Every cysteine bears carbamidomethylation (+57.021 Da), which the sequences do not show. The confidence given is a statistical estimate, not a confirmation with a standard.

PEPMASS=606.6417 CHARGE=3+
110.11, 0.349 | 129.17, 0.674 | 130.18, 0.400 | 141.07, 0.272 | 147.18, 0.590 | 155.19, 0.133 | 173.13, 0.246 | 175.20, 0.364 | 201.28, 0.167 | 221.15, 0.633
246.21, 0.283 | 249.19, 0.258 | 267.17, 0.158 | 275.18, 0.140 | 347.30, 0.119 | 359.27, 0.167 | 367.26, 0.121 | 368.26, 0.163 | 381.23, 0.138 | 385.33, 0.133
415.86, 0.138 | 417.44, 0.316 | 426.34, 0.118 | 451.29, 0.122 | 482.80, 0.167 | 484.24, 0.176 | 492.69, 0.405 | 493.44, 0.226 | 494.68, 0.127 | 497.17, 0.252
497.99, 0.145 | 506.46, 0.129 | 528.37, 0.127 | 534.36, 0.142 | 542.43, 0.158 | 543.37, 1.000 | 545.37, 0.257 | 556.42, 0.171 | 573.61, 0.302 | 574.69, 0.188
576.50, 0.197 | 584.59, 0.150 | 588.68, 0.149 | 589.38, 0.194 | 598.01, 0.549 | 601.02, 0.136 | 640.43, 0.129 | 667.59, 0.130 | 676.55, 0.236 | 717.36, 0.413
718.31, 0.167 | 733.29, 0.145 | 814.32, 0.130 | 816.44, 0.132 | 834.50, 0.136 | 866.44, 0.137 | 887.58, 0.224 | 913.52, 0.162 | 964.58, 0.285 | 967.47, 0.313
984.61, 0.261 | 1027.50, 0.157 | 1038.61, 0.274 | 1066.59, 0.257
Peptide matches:
#1 VTEHHETPGLGDKIER: 99%
Mods: none
Formula: C77H124N24O27
Calculated mass: 1816.9068 Da
Intensity explained: 39%
Bonds covered: 11 of 15
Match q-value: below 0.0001
Precursor neutral mass: 1816.903 Da
Order taken from the database: E3-H4, H5-E6, G11-D12, I14-E15
Annotation: {"110.11": "imm H", "173.13": "a2", "175.20": "y1", "201.28": "b2", "359.27": "y6^2+", "367.26": "b6^2+", "415.86": "y7^2+", "417.44": "y3", "492.69": "y9^2+", "528.37": "y4-NH3", "542.43": "b10-H2O^2+", "543.37": "y10^2+", "545.37": "y4", "573.61": "y15^3+", "601.02": "parent-H2O^3+", "676.55": "y12^2+", "717.36": "y6", "718.31": "y6 M+1", "733.29": "b6", "816.44": "b7-H2O", "834.50": "b7", "887.58": "y8", "984.61": "y9"}

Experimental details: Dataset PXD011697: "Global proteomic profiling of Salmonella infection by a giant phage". The sample was taken from Salmonella phage SPN3US. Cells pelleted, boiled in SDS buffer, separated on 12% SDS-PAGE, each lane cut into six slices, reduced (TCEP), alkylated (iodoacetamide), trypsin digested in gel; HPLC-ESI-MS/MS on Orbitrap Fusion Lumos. Conditions of this sample: material: cells; medium: M9CA medium with glucose. Proteins were digested with trypsin. Run on Orbitrap Fusion Lumos. Fragment masses are of low resolution, good to about 0.5 m/z.